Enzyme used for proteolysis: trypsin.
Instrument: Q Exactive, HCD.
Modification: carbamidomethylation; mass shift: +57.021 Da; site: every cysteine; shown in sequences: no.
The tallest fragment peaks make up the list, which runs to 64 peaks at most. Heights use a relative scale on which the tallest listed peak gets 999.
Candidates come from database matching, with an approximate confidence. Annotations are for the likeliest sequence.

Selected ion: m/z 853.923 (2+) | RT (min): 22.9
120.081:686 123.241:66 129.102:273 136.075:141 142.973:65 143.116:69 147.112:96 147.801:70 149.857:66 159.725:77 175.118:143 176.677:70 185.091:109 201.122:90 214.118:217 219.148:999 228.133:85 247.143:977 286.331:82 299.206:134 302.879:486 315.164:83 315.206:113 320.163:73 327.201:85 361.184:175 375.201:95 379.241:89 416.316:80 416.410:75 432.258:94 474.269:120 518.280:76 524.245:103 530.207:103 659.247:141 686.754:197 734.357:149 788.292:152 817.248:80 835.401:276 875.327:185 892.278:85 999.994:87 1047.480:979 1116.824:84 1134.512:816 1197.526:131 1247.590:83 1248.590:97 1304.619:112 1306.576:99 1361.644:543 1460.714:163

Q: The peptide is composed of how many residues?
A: 16 amino acid residues.

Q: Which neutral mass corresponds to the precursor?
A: Neutral mass = 2 × (m/z − 1.00728) = 1705.831 Da.

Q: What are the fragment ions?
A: 147.112 (y1 +K) | 518.280 (y4 +EQ[+0.9840]I) | 734.357 (y6 +SE) | 835.401 (y7 +T) | 1047.480 (y9 +PD) | 524.245 (y9++) | 1134.512 (y10 +S) | 1247.590 (y11 +L) | 1304.619 (y12 +G) | 1361.644 (y13 +G) | 1460.714 (y14 +V) | 247.143 (b2 +VF) | 129.102 (y1-H2O) | 219.148 (a2) | 185.091 (internal SP) | 201.122 (internal LS) | 214.118 (internal VGG) | 228.133 (internal GGL) | 315.164 (internal GGLS) | 327.201 (internal VGGL) | 361.184 (internal FVGG) | 530.207 (internal PDTSE) | 659.247 (internal PDTSEE) | 120.081 (imm(F)) | 1248.590 (y11 iso1)

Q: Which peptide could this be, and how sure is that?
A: VFVGGLSPDTSEEQ[+0.9840]IK
Probability correct: 95%

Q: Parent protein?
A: Heterogeneous nuclear ribonucleoprotein D-like (Hnrnpdl, Q9Z130), residues 116 to 131.

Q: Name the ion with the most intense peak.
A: m/z 219.148 corresponds to a2, i.e. the first 2 residues (VF), charge 1+, minus CO.

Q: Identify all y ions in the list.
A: y1, y4, y6, y7, y9, y10, y11, y12, y13 and y14.